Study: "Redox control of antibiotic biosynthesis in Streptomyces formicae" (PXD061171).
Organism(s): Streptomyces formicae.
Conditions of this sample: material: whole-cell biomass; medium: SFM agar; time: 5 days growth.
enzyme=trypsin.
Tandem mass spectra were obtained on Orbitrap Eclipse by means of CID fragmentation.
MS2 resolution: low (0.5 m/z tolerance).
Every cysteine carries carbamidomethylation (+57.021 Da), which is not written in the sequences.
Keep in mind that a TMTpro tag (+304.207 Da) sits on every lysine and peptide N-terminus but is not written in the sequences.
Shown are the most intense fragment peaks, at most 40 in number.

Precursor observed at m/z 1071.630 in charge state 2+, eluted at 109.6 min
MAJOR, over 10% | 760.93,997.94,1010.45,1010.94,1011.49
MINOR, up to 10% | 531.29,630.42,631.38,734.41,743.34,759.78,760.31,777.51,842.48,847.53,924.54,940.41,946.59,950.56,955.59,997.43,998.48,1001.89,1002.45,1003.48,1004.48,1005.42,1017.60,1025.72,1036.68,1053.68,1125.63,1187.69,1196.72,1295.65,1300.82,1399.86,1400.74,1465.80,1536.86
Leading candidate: STLAGIVAGLLVPDAGEVR
Confidence in the match: 90%
Other contenders: none found
Formula: C89[13C]7H165N23[15N]2O29
Calculated monoisotopic mass: 2141.2381 Da
Matched intensity: 17%
Protein: ABC transporter ATP-binding protein (KY5_2386c, A0A291Q7J4)
Protein's organism: Streptomyces formicae
Observed mass: 2141.245 Da
Order taken from the database: S1-L3, G9-L10, P13-D14, A15-R19
Fragment matches:
y5: 531.29
b5: 734.41
y7: 743.34
y16-H2O²⁺ or y16-NH3²⁺: 760.31
y8: 842.48
b6: 847.53
b7: 946.59
b8: 1017.60
y11: 1125.63
b10: 1187.69
y12: 1196.72
y13: 1295.65
b11: 1300.82
b12: 1399.86
b12 M+1: 1400.74
y15: 1465.80
y16: 1536.86